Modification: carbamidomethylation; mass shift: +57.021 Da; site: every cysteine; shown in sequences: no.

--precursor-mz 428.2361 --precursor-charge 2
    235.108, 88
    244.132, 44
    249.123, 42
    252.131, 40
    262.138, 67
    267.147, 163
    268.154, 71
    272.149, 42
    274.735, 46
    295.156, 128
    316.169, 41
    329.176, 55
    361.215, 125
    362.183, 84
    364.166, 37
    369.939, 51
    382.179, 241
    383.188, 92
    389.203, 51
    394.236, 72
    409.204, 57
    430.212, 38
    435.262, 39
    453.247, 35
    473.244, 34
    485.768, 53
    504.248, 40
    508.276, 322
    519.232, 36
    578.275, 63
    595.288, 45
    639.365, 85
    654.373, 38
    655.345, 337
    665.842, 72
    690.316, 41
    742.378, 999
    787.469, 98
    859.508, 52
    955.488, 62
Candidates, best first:
1. ISFFVDK - 99%
Modifications: none
Calculated mass: 854.4538 Da
Cleavages seen: 4 of 6
Protein match: Type I restriction enzyme endonuclease subunit (Fjoh_4396, A5FBL4)
Neutral mass: 854.458 Da
Peaks accounted for: [(235.108, "internal SF"), (244.132, "y2-H2O"), (262.138, "y2"), (364.166, "internal SFF-H2O"), (382.179, "internal SFF"), (508.276, "y4"), (655.345, "y5"), (742.378, "y6")]

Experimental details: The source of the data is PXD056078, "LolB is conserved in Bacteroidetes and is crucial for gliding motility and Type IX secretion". The specimen is from Flavobacterium johnsoniae. The peptides come from proteins digested with trypsin. Spectra were acquired on timsTOF Pro.